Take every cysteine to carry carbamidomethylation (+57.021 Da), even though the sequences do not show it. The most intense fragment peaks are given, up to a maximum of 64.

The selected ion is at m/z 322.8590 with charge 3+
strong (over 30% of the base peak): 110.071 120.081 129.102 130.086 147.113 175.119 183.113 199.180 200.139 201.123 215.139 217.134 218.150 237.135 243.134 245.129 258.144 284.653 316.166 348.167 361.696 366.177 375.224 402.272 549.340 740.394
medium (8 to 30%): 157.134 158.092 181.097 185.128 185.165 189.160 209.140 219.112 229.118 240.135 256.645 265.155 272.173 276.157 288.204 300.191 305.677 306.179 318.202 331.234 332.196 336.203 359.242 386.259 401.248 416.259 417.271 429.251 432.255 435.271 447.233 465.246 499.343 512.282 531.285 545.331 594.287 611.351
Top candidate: IIEVHVEK
Estimated confidence: 50%
Other candidates: ILEVHIDK, probability 50%
Different peptides fit this precursor.
Precursor neutral mass: 965.555 Da
Annotation for the leading candidate: 147.113 is y(1) | 276.157 is y(2) | 375.224 is y(3) | 512.282 is y(4) | 256.645 is y(4)^2+ | 611.351 is y(5) | 306.179 is y(5)^2+ | 740.394 is y(6) | 129.102 is y(1)-18 | 130.086 is y(1)-17 | 258.144 is y(2)-18 | 361.696 is y(6)-18^2+ | 199.180 is a(2) | 336.203 is int(VHV) | 348.167 is int(EVH-18) | 366.177 is int(EVH) | 465.246 is int(EVHV) | 110.071 is immonium H

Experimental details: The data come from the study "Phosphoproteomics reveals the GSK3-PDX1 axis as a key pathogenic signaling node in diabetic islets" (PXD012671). Organisms in this study: Homo sapiens and Mus musculus. The sample: material: pancreatic islets. Digested with trypsin. The fragmentation method was HCD, and the measurements were made on Q Exactive.